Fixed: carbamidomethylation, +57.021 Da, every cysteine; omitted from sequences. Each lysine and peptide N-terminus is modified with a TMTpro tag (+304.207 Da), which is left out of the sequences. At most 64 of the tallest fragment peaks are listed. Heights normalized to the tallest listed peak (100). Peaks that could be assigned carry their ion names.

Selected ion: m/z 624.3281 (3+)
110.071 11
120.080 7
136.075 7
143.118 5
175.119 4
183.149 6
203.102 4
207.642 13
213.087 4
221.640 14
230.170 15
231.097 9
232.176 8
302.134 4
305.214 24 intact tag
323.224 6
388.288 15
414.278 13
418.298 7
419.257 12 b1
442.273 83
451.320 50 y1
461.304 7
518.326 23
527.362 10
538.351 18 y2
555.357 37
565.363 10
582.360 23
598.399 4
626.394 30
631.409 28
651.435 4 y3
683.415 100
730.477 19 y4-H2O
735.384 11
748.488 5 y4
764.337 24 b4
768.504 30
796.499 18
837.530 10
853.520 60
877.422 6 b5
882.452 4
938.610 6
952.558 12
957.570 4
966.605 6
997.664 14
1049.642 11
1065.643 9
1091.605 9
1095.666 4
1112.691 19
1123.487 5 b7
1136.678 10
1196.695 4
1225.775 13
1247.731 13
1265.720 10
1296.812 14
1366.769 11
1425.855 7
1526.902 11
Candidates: {"NDDDIMDPISK": 0.90}
Modified residues: only the fixed ones; Elemental formula: C67[13C]14H133N15[15N]4O28S; Theoretical neutral mass: 1869.9639 Da; Mass error: -0.8 ppm; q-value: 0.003; Protein match: Serine/threonine-protein phosphatase 4 regulatory subunit 3A (Ppp4r3a, Q6P2K6); Protein's organism: Mus musculus; Precursor neutral mass: 1869.962 Da
Likely also present: HLAGLGLTEAIDKNK [z=4] - b2 555.357, y2 565.363, b3 626.394, b4 683.415, b5 796.499, b6 853.520, b7 966.605, y3 997.664, y4 1112.691, b9 1196.695, y5 1225.775, y6 1296.812, y7 1425.855, y8 1526.902

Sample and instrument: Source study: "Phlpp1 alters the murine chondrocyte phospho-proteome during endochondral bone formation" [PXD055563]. Source organism: Mus musculus. Recorded for this sample: material: chondrocytes; extract: total protein (unenriched); fraction: 04. Proteolysis was carried out with trypsin. Acquisition was done on Orbitrap Fusion Lumos.